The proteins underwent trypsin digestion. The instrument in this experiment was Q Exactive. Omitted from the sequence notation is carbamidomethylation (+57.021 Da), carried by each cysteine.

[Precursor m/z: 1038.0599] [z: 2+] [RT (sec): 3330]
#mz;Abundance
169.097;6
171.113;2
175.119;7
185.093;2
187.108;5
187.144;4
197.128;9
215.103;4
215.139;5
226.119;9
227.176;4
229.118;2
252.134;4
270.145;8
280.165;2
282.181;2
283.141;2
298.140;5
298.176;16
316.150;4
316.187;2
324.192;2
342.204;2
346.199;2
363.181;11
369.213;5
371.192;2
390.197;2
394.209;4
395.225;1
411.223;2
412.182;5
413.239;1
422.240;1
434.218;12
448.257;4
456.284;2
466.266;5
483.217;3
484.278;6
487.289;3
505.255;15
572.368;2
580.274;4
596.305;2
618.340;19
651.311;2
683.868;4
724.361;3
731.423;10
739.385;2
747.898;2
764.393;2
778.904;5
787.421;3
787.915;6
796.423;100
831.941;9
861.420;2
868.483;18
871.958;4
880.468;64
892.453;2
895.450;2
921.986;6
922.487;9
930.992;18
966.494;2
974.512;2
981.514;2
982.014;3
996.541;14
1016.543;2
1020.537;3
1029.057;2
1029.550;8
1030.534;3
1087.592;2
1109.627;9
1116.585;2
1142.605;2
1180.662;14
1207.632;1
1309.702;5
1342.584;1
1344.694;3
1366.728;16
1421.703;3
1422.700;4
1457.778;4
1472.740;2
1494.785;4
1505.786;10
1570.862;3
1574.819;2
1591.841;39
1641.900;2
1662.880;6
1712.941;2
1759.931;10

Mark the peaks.
169.097 internal PA | 175.119 y1 | 187.144 a2 | 197.128 b2-H2O | 215.139 b2 | 226.119 internal PQ | 227.176 internal IL | 252.134 internal TPA-H2O | 270.145 internal TPA | 283.141 internal PQG | 298.176 b3-H2O | 316.187 b3 | 363.181 y3 | 371.192 internal TTPA | 394.209 internal PAPQ | 395.225 b4-H2O | 412.182 internal PQGE | 413.239 b4 | 434.218 y4 | 456.284 a5 | 466.266 b5-H2O | 483.217 internal PQGEA | 484.278 b5 | 505.255 y5 | 580.274 internal PAPQGE | 596.305 internal PQGEAL | 618.340 y6 | 683.868 y13++ | 731.423 y7 | 739.385 y14-NH3++ | 747.898 y14++ | 787.421 y15-H2O++ | 787.915 y15-NH3++ | 796.423 y15++ | 831.941 y16++ | 868.483 y8 | 871.958 y17-NH3++ | 880.468 y17++ | 895.450 b9 | 921.986 y18-H2O++ | 922.487 y18-NH3++ | 930.992 y18++ | 966.494 b10 | 981.514 y19++ | 982.014 y19++ 13C | 996.541 y9 | 1029.057 precursor-H2O++ | 1029.550 precursor-NH3++ | 1109.627 y10 | 1180.662 y11 | 1207.632 b12 | 1309.702 y12 | 1344.694 b13 | 1366.728 y13 | 1457.778 b14 | 1494.785 y14 | 1570.862 b15 | 1574.819 y15-NH3 | 1591.841 y15 | 1641.900 b16 | 1662.880 y16 | 1712.941 b17 | 1759.931 y17

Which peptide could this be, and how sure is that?
LTTPAPQGEALQHILAAGMR - near certain

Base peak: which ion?
The signal at m/z 796.423 is annotated y15++: the last 15 residues (PQGEALQHILAAGMR), charge 2+.